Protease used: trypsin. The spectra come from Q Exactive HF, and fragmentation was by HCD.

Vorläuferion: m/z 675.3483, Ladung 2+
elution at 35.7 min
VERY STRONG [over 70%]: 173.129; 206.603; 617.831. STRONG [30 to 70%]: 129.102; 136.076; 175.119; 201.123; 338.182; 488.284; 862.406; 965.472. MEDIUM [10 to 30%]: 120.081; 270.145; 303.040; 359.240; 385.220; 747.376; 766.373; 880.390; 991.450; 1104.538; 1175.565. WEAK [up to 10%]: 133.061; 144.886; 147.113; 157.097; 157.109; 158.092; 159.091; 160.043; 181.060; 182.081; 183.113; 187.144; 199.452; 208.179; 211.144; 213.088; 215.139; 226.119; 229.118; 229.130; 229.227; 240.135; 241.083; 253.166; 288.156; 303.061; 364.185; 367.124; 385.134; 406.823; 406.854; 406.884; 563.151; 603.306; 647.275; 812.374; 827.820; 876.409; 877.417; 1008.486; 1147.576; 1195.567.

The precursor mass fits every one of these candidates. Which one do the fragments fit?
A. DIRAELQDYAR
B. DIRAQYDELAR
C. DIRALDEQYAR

Candidate B. b and y ions matched in the spectrum: 7 for A, 14 for B and 7 for C.

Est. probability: 99%
Annotated peaks: 136.076 imm. Y; 157.109 y1-H2O; 158.092 y1-NH3; 175.119 y1; 201.123 a2; 229.118 b2; 229.130 y2-NH3; 359.240 y3; 385.220 b3; 488.284 y4; 603.306 y5; 617.831 y10^2; 747.376 b6; 766.373 y6; 862.406 b7; 965.472 y8; 991.450 b8; 1104.538 b9; 1147.576 a10; 1175.565 b10